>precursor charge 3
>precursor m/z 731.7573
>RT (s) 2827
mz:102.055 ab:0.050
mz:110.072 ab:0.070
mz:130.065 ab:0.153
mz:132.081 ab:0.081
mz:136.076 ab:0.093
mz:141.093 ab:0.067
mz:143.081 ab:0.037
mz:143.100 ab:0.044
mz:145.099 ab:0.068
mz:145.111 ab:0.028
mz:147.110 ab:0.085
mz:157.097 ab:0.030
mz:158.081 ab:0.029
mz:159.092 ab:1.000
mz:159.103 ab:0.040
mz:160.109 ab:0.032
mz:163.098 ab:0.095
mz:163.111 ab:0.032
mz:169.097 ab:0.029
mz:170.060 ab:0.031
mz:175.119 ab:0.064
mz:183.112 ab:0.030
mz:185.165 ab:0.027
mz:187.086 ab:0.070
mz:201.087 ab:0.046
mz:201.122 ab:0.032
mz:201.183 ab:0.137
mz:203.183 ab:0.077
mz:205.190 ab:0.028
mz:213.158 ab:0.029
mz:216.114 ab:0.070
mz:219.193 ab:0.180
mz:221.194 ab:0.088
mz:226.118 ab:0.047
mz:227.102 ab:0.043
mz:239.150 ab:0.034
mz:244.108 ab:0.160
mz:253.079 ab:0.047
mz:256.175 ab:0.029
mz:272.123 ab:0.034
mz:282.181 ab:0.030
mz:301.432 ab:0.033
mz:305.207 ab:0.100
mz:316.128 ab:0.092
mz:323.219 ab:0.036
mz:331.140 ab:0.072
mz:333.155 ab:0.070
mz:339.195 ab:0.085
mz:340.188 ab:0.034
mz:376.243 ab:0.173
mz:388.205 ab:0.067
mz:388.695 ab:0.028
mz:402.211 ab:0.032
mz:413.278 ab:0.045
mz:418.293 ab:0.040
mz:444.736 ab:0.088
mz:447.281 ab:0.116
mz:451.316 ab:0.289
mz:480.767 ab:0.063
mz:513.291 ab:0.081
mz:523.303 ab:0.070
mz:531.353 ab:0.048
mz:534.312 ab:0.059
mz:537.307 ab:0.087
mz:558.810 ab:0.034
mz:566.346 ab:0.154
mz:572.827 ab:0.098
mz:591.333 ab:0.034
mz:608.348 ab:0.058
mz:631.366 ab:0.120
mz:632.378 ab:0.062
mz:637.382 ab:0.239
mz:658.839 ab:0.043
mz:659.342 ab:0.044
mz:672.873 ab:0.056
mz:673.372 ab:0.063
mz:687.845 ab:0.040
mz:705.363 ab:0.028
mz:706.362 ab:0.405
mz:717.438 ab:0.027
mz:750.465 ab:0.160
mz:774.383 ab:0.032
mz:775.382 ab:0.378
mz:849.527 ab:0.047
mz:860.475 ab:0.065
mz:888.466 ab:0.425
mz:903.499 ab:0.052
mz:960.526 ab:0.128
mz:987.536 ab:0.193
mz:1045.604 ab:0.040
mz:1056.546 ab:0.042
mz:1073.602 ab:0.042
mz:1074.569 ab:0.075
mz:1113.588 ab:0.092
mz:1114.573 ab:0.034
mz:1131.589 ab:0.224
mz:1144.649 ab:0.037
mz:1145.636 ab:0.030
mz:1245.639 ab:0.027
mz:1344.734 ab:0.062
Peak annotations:
mz,ion
451.316,y1
566.346,y2
637.382,y3
750.465,y4
849.527,y5
256.175,b2
717.438,b7
903.499,b9
960.526,b10
480.767,b10^2+
1073.602,b11
537.307,b11^2+
1144.649,b12
572.827,b12^2+
608.348,b13^2+
1344.734,b14
672.873,b14^2+
239.150,b2-17
102.055,imm. E
673.372,b14^2+ isotope
Proposed sequence: VRPPAPVADGIAAEVLADK[+304.2054] (0.99)
Modified residues: an iTRAQ 8-plex tag on K19
Chemical formula: C91[13C]7H165N26[15N]O29
Precursor error: +1.3 ppm
Cleavages seen: 12 of 18
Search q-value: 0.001
Protein match: Sec16 Sec23-binding domain-containing protein (C7M84_005464, A0A423THR9)
Organism: Penaeus vannamei
Neutral mass: 2192.250 Da

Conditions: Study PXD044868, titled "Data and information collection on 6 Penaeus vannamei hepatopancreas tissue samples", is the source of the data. Sample source (organism): Penaeus vannamei. Recorded for this sample: material: hepatopancreas; treatment: white spot syndrome virus infection; time: 12 h post infection. Digest: trypsin. Acquisition was done on Q Exactive HF.